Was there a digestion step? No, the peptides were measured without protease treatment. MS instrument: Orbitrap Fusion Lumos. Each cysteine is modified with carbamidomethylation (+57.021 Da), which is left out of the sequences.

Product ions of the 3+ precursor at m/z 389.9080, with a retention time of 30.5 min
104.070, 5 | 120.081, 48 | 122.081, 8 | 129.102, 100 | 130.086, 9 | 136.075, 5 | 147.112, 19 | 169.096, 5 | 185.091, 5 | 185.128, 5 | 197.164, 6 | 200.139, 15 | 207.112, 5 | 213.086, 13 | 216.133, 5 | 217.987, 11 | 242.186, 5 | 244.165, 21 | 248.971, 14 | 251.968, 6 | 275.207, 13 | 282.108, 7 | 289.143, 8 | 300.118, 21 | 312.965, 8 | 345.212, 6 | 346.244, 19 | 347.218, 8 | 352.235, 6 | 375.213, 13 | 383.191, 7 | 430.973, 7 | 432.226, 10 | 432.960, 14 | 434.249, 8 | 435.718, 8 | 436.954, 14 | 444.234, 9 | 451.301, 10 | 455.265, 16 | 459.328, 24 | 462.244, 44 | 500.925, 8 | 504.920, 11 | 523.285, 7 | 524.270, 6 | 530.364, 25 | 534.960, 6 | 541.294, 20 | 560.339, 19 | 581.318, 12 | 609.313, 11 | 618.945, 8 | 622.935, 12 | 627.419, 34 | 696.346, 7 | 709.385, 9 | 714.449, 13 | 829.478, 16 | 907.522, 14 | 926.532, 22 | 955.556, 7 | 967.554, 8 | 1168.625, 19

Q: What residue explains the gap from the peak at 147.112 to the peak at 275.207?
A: Subtraction gives 128.095, which matches the residue mass of lysine (K) (128.095).

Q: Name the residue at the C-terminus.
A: That is lysine (K).

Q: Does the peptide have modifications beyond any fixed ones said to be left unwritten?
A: The answer is no.

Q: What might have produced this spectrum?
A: KLPDSPALAKK
Match probability: 99%
Competing matches: none

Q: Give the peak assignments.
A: y1 = 147.112, y2 = 275.207, y3 = 346.244, y4 = 459.328, y5 = 530.364, y6 = 627.419, y7 = 714.449, y8 = 829.478, y9 = 926.532, b2 = 242.186, b5 = 541.294, b7 = 709.385, y1-H2O = 129.102, y1-NH3 = 130.086, b5-H2O = 523.285, b5-NH3 = 524.270, internal PDS-H2O = 282.108, internal PDS = 300.118

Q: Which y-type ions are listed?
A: y1, y2, y3, y4, y5, y6, y7, y8 and y9.